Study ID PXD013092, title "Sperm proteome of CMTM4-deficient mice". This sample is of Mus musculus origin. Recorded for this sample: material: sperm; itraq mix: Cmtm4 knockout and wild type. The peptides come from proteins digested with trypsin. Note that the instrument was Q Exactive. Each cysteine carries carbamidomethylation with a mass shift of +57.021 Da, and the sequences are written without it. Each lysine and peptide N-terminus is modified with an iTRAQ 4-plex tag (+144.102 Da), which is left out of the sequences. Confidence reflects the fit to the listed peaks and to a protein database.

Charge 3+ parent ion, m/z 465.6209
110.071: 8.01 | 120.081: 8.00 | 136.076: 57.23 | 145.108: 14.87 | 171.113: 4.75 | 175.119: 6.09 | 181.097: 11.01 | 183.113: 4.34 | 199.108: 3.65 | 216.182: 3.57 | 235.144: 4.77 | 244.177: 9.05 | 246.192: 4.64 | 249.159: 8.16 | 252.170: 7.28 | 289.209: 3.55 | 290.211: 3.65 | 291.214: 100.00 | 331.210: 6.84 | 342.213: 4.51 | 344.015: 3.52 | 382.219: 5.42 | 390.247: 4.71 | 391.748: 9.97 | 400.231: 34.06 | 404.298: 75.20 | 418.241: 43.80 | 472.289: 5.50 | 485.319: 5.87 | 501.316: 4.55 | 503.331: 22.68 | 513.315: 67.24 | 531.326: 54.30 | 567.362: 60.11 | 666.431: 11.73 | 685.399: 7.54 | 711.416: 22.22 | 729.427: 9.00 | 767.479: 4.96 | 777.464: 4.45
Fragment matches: [(291.214, "y1 +K"), (404.298, "y2 +L"), (567.362, "y3 +Y"), (666.431, "y4 +V"), (767.479, "y5 +T"), (244.177, "b1 +V"), (331.210, "b2 +S"), (418.241, "b3 +S"), (531.326, "b4 +L"), (729.427, "b6 +PT"), (400.231, "b3-H2O"), (513.315, "b4-H2O"), (711.416, "b6-H2O"), (216.182, "a1"), (390.247, "a3"), (503.331, "a4"), (171.113, "internal PT-CO"), (181.097, "internal PT-H2O"), (199.108, "internal PT"), (136.076, "immonium Y"), (145.108, "cleaved tag")]
What it could be:
1. VSSLPTVYLK 0.99
Modified residues: only the fixed ones
Calculated mass: 1393.8424 Da
Error: -1.1 ppm
Share of listed intensity explained: 85%
Bonds covered: 9 of 9
Precursor neutral mass: 1393.841 Da
Order not shown by the fragments: none